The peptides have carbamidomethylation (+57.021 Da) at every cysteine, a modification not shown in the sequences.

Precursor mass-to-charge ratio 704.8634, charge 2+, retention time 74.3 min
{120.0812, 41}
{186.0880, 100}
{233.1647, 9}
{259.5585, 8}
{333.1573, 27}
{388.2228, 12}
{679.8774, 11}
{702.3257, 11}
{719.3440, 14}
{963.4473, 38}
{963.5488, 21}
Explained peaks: immonium F at 120.0812, b2 at 186.0880, b3 at 333.1573, y5-NH3 at 702.3257, y5 at 719.3440, y7 at 963.4473
Proposed peptide: ANFIPFPYHFR (90%)
Formula: C71H93N17O14
Matched intensity: 79%
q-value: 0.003
Neutral mass: 1407.712 Da

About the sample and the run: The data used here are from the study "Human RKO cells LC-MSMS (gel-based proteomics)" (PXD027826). Identification of proteins interacting with PD-L1 in human RKO colorectal cancer cells, to find trafficking regulators of PD-L1. PD-L1 was immunoprecipitated from cell lysate, with IgG immunoprecipitation as a negative control, and the precipitates were analysed by gel-based LC-MS/MS. Sample conditions: organism: Homo sapiens; strain: RKO; material: cell lysate; treatment: IgG control pull-down; extract: immunoprecipitate, in-gel tryptic digest. enzyme=trypsin. Recorded with HCD fragmentation (instrument: LTQ Orbitrap Elite).